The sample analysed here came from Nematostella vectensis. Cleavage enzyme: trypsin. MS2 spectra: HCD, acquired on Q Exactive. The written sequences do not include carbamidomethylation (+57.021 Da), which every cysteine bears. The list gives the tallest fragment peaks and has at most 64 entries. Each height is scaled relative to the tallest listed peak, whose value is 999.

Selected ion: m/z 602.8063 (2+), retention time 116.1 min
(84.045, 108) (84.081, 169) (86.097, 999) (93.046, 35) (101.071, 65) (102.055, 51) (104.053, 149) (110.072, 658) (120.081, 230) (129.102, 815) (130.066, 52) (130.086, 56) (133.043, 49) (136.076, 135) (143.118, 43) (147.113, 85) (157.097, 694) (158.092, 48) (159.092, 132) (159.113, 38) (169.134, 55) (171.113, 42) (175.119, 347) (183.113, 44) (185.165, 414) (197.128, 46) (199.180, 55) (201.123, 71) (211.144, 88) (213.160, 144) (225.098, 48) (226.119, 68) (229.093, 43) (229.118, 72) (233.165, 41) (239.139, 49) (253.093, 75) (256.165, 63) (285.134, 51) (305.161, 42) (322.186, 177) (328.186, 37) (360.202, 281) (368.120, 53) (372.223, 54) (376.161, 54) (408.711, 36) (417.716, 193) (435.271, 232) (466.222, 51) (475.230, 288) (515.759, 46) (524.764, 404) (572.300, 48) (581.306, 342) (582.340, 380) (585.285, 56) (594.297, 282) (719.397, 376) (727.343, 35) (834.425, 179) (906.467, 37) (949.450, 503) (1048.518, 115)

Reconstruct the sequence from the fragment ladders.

Precursor record: m/z 602.8063 | charge 2+ | neutral mass 1203.598 Da.

y series, read from the C-terminus, beginning at water plus a proton (19.018):
y1 175.119: +156.101 = R
y2 322.186: +147.067 = F
y3 435.271: +113.085 = L/I
y4 582.340: +147.069 = F
y5 719.397: +137.057 = H
y6 834.425: +115.028 = D
y7 949.450: +115.025 = D
y8 1048.518: +99.068 = V
What is left from the last y ion to MH+: 156.09 = maybe R, or G + V; order not shown

For the b series, read from the N-terminus and start from a proton (1.007):
b? 157.097: +156.090 = maybe R, or G + V; order not shown
b? 256.165: +99.068 = V

Putting the steps together: (156.090 Da)VDDHFLFR. This is not a full sequence. Each L may be isoleucine.

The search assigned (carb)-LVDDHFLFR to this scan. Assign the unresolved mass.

The gap of 156.090 is (carb)-L, calculated 156.090.
Calculated mass 1203.604 Da; observed 1203.598 Da.

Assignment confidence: 85%
Explained peaks: 86.097 = immonium L/I; 110.072 = immonium H; 120.081 = immonium F; 129.102 = a1; 157.097 = b1; 158.092 = y1-NH3; 175.119 = y1; 225.098 = int(DH-CO); 253.093 = int(DH); 256.165 = b2; 285.134 = int(HF); 305.161 = y2-NH3; 322.186 = y2; 360.202 = y5(2+); 368.120 = int(DDH); 408.711 = y6-H2O(2+); 417.716 = y6(2+); 435.271 = y3; 466.222 = y7-H2O(2+); 475.230 = y7(2+); 524.764 = y8(2+); 582.340 = y4; 594.297 = prec-NH3(2+); 719.397 = y5; 834.425 = y6; 949.450 = y7; 1048.518 = y8